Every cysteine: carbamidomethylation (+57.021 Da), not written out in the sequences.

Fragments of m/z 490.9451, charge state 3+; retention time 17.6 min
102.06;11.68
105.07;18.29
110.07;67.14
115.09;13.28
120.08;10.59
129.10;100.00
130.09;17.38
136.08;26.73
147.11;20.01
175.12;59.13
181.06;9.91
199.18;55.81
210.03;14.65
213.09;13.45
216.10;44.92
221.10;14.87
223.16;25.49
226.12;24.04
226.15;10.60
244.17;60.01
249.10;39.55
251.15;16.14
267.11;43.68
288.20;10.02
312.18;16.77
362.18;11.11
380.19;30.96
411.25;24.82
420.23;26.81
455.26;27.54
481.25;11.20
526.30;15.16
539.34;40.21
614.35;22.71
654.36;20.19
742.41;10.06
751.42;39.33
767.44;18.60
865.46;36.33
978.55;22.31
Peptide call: LIEHINPDKVHR
Reliability: 0.99
Molecular formula: C65H107N21O18 | Calculated mass: 1469.8103 Da | Precursor mass error: +2.2 ppm | Matched intensity: 38% | Protein: Dynein axonemal heavy chain 1 (DNAH1, Q9P2D7) | Organism: Homo sapiens | Precursor neutral mass: 1469.813 Da | Order not shown by the fragments: L1-H4, P7-D8
Fragment assignments: 110.07 -> imm(H), 175.12 -> y1, 199.18 -> a2, 539.34 -> y4, 751.42 -> y6, 865.46 -> y7, 380.19 -> internal-IEH, 411.25 -> y3, 978.55 -> y8, 312.18 -> y2, 102.06 -> imm(E), 362.18 -> internal-IEH-H2O

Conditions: This one is from Homo sapiens. Experimental condition: material: ejaculated spermatozoa. The protease here was trypsin. Fragmentation = HCD.